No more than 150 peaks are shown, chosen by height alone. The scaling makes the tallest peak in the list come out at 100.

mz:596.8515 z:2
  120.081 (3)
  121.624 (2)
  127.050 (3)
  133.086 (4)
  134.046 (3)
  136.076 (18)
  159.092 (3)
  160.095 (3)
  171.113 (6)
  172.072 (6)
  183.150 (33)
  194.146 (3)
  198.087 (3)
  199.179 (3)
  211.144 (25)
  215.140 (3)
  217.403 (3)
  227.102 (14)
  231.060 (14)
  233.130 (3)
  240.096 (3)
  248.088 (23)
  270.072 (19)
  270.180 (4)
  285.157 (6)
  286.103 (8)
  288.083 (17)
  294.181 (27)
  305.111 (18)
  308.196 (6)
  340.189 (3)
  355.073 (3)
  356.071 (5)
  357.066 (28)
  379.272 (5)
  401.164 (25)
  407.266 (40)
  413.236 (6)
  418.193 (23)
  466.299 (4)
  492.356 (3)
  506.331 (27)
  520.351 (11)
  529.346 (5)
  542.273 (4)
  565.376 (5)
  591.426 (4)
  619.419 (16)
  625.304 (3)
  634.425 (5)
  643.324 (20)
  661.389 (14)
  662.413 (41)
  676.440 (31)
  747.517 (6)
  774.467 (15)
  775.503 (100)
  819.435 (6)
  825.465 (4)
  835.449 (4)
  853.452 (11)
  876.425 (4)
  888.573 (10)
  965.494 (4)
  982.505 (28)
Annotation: y1 at 134.046 | y2 at 248.088 | y3 at 305.111 | y4 at 418.193 | b2 at 211.144 | b3 at 308.196 | b4 at 407.266 | b5 at 520.351 | b6 at 619.419 | b7 at 676.440 | b8 at 775.503 | y2-NH3 at 231.060 | y3-NH3 at 288.083 | y4-NH3 at 401.164 | a2 at 183.150 | a4 at 379.272 | a5 at 492.356 | a6 at 591.426 | a8 at 747.517 | LG internal at 171.113 | GN internal at 172.072 | LVG internal at 270.180 | LGN internal at 285.157 | PPV internal at 294.181 | PPVLV internal at 506.331
Best match: LPPVLVGVLGND
ID confidence: 99%
Also possible: none close
PTMs: none; Molecular formula: C55H93N13O16; Precursor mass error: +1.8 ppm; Share of listed intensity explained: 59%; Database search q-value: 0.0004; Measured neutral mass: 1191.688 Da; Peptide ends: one end was not made by the enzyme

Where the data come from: The study covers Spodoptera frugiperda and Trichoplusia ni. enzyme=trypsin. Peaks come from MaxQuant's processed lists, in which most multiply charged fragments are given as 1+.